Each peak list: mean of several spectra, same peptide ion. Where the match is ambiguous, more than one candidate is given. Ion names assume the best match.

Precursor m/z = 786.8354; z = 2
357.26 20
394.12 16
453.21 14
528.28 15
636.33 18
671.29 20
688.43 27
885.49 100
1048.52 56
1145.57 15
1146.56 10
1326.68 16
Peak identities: y8 885.49; y9 1048.52; b5 688.43; y3-NH3 357.26; b5-NH3 671.29; b3-NH3 394.12; y10-NH3 1145.57; y10-NH3 iso1 1146.56
Proposed peptide: C(cam)SYNYYSSSSNLK
How sure: 60%
Could also be: n/a

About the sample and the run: In terms of species, the sample is from Zea mays. The peptide ions were fragmented by HCD. Fragment m/z values are accurate only to about 0.5.